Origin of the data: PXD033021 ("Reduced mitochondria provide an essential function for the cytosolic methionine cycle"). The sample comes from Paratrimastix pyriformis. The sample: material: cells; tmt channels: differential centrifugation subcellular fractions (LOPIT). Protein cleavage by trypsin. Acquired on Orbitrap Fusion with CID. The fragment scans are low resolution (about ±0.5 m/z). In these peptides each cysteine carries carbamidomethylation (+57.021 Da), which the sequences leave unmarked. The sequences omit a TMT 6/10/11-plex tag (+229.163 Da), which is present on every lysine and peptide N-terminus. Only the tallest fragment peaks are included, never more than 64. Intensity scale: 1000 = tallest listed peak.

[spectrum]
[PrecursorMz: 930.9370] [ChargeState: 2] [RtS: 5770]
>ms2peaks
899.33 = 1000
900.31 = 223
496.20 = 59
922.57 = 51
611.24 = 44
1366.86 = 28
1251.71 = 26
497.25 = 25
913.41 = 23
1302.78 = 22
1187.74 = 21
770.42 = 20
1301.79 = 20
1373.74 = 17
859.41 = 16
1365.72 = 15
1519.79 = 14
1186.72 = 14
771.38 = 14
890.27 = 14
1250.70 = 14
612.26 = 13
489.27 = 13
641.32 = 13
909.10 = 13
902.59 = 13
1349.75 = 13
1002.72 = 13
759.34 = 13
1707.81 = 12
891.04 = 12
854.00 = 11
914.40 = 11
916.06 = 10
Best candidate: LGLQEM(ox)SMDDSYAR [0.55] or LGLQEMSM(ox)DDSYAR [0.35]
Positional isomers that this scan does not fully resolve.
From protein: Narbonolide/10-deoxymethynolide synthase PikA1 (PAPYR_8948, A0ABQ8U9J5)
Taxon: Paratrimastix pyriformis
Marked peaks under the best match:
496.20	y_4
611.24	y_5 +D
770.42	b_5
899.33	b_6-H2O
497.25	y_4 isotope
612.26	y_5 isotope
900.31	b_6-H2O isotope